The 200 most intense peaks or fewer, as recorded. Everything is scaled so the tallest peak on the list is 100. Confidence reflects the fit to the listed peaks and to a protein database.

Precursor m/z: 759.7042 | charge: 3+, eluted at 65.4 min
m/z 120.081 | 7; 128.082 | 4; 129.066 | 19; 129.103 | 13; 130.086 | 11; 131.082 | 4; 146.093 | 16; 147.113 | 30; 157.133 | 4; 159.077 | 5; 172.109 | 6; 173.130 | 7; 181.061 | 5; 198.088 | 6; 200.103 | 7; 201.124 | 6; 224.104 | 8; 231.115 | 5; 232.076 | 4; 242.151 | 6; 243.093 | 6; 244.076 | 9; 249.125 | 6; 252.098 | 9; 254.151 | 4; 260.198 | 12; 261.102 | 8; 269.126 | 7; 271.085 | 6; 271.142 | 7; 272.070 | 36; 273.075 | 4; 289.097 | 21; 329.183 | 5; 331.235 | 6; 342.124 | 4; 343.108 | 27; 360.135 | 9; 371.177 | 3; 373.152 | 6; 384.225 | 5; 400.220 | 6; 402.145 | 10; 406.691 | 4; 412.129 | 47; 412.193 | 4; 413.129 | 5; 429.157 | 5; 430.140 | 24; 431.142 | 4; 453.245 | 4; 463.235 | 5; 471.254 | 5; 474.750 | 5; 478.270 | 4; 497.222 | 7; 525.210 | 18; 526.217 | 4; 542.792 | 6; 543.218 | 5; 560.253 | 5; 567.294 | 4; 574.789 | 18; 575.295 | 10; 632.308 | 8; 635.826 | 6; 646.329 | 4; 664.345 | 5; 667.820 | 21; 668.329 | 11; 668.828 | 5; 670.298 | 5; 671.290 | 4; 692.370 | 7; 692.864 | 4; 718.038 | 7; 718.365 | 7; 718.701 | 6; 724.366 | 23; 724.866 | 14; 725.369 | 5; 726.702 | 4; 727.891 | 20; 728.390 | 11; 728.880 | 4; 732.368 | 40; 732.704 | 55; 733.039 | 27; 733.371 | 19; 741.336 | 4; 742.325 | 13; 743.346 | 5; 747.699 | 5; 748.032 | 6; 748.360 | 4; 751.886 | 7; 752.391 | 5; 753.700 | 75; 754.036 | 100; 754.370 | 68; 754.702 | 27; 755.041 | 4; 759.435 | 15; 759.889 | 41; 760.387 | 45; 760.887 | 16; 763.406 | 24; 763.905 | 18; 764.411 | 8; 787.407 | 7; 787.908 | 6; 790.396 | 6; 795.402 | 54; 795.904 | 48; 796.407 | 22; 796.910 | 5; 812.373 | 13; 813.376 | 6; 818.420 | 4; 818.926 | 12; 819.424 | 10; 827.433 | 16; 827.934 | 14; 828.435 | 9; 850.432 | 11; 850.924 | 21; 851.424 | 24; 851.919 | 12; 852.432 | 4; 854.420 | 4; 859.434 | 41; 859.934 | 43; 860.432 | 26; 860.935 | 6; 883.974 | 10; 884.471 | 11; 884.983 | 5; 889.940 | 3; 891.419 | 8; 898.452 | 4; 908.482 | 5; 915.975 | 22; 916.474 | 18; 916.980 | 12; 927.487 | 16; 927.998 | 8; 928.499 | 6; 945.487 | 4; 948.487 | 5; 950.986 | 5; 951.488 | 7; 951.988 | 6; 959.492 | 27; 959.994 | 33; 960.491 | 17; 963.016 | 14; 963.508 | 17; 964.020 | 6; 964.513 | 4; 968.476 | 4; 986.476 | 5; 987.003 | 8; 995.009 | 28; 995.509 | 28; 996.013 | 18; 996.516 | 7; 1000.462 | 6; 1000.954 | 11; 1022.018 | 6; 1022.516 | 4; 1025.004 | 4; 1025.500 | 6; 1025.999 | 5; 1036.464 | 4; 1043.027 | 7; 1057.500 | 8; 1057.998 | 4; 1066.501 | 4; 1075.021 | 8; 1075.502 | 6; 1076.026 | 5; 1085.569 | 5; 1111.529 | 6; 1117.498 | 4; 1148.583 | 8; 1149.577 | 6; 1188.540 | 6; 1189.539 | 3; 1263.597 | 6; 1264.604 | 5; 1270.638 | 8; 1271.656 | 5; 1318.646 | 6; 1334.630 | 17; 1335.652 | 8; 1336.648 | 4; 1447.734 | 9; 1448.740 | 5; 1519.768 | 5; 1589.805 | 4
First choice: QC[Carbamidomethyl]ASLQAAIADAEQRGEM[Oxidation]ALK, near certain, 99%
Modifications: carbamidomethylation on C2 and oxidation on M18 | Elemental formula: C92H157N29O34S2 | Calculated monoisotopic mass: 2276.0889 Da | Precursor error: +0.8 ppm | Explained intensity: 65% | Bond coverage: 16 of 20 | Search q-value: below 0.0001 | Measured neutral mass: 2276.091 Da
Annotation:
  129.103 y1-H2O
  130.086 y1-NH3
  131.082 int AS-CO
  147.113 y1
  159.077 int AS
  172.109 int QA-CO
  173.130 int SL-CO
  200.103 int QA
  201.124 int SL
  232.076 int C[Carbamidomethyl]A
  242.151 int LQ
  260.198 y2
  261.102 a2
  271.085 b2-H2O
  271.142 int QAA
  272.070 b2-NH3
  273.075 b2-NH3 isotope
  289.097 b2
  329.183 int SLQ
  331.235 y3
  342.124 b3-H2O
  343.108 b3-NH3
  360.135 b3
  384.225 int LQAA
  400.220 int ASLQ
  429.157 b4-H2O
  430.140 b4-NH3
  431.142 b4-NH3 isotope
  474.750 y8++
  478.270 y4
  542.792 y10-CH4SO++
  543.218 b5-NH3
  560.253 b5
  574.789 y10++
  575.295 y10++ isotope
  632.308 y11++
  635.826 y12-CH4SO++
  646.329 y6-H2O
  664.345 y6
  667.820 y12++
  670.298 b6-H2O
  671.290 b6-NH3
  692.370 y13-CH4SO++
  724.366 y13++
  724.866 y13++ isotope
  725.369 y13++ 2nd isotope
  741.336 b7-H2O
  742.325 b7-NH3
  753.700 precursor-H2O+++
  754.036 precursor-H2O+++ isotope
  754.370 precursor-H2O+++ 2nd isotope
  754.702 precursor-H2O+++ 3rd isotope
  763.406 y15-CH4SO++
  763.905 y15-CH4SO++ isotope
  764.411 y15-CH4SO++ 2nd isotope
  795.402 y15++
  795.904 y15++ isotope
  796.407 y15++ 2nd isotope
  796.910 y15++ 3rd isotope
  812.373 b8-H2O
  813.376 b8-H2O isotope
  827.433 y16-CH4SO++
  827.934 y16-CH4SO++ isotope
  828.435 y16-CH4SO++ 2nd isotope
  850.432 y16-H2O++
  850.924 y16-NH3++
  851.424 y16-NH3++ isotope
  851.919 y16-NH3++ 2nd isotope
  859.434 y16++
  859.934 y16++ isotope
  860.432 y16++ 2nd isotope
  860.935 y16++ 3rd isotope
  883.974 y17-CH4SO++
  884.471 y17-CH4SO++ isotope
  891.419 b17-H2O++
  915.975 y17++
  916.474 y17++ isotope
  916.980 y17++ 2nd isotope
  927.487 y18-CH4SO++
  948.487 y8
  950.986 y18-NH3++
  951.488 y18-NH3++ isotope
  951.988 y18-NH3++ 2nd isotope
  959.492 y18++
  959.994 y18++ isotope
  960.491 y18++ 2nd isotope
  963.016 y19-CH4SO++
  995.009 y19++
  995.509 y19++ isotope
  996.013 y19++ 2nd isotope
  996.516 y19++ 3rd isotope
  1000.462 b19-H2O++
  1000.954 b19-NH3++
  1043.027 y20-CH4SO++
  1057.500 b20-NH3++
  1057.998 b20-NH3++ isotope
  1066.501 y20-NH3++
  1075.021 y20++
  1111.529 b11-H2O
  1148.583 y10
  1149.577 y10 isotope
  1263.597 y11
  1264.604 y11 isotope
  1270.638 y12-CH4SO
  1334.630 y12
  1447.734 y13
  1448.740 y13 isotope
  1589.805 y15

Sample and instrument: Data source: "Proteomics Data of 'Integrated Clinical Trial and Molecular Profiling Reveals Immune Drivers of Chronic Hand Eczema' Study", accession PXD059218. Biological source: Homo sapiens. The sample: material: skin. Digestion enzyme: trypsin. Tandem mass spectra were obtained on Orbitrap Exploris 480 by means of HCD fragmentation.